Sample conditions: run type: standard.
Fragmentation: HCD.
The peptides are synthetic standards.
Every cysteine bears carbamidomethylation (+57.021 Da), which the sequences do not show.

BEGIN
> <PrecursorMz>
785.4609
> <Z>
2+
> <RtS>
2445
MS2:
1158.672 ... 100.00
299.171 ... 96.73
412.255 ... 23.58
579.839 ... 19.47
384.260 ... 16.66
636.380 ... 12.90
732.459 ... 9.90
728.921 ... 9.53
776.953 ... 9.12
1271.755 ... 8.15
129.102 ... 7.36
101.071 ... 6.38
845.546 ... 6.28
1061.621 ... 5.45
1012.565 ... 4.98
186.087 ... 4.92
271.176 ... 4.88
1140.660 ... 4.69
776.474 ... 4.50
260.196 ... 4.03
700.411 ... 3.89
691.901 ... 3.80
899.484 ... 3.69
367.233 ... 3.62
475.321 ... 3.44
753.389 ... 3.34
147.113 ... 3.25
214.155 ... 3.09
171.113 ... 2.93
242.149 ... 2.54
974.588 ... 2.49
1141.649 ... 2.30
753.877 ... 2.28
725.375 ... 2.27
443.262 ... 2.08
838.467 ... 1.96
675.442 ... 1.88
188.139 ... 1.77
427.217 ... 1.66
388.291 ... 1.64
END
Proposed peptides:
  IGQLPSELGSLSKLK (0.99)
Formula: C70H124N18O22
Calculated mass: 1568.9138 Da
Precursor error: -4.1 ppm
Backbone bonds with an ion: 13 of 14
Measured neutral mass: 1568.907 Da
Assigned peaks: 101.071 = immonium Q, 129.102 = y1-H2O, 147.113 = y1, 171.113 = b2, 186.087 = int GQ, 214.155 = int QL-CO, 242.149 = int QL, 260.196 = y2, 271.176 = a3, 299.171 = b3, 384.260 = a4, 388.291 = y3, 412.255 = b4, 427.217 = int LPSE, 475.321 = y4, 579.839 = y11++, 636.380 = y12++, 675.442 = y6, 691.901 = y13-NH3++, 700.411 = y13++, 728.921 = y14++, 732.459 = y7, 776.953 = p-NH3++, 838.467 = b8, 845.546 = y8, 974.588 = y9, 1061.621 = y10, 1140.660 = y11-H2O, 1141.649 = y11-NH3, 1158.672 = y11, 1271.755 = y12